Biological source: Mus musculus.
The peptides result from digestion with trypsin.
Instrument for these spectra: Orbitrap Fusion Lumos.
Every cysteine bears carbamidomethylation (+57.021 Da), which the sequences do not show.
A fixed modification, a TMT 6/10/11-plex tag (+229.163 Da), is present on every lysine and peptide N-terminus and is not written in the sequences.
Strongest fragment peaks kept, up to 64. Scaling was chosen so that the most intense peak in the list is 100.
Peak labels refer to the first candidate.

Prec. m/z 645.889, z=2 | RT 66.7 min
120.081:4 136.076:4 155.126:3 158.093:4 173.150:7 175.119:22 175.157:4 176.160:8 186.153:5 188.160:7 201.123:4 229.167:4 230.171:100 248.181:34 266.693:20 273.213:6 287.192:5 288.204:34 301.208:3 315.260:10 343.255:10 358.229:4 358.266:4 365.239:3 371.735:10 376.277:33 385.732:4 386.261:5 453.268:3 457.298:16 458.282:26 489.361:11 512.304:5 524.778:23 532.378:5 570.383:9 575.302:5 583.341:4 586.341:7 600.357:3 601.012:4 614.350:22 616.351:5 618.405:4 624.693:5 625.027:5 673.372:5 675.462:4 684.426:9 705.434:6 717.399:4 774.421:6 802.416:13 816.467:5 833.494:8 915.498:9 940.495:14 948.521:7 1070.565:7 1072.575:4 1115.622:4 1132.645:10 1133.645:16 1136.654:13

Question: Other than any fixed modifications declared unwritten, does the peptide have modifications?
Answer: No.

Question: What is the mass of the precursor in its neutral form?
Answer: Neutral mass = 2 × (m/z − 1.00728) = 1289.763 Da.

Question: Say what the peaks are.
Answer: y1 = 376.277; y2 = 489.361; y3 = 618.405; y4 = 705.434; y5 = 833.494; y6 = 948.521; b1 = 343.255; b2 = 458.282; b3 = 586.341; b4 = 673.372; b5 = 802.416; b6 = 915.498; y1-H2O = 358.266; y5-NH3 = 816.467; a1 = 315.260; a5 = 774.421; cleaved tag = 230.171

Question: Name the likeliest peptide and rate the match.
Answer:
1) LDQSEIK (confident)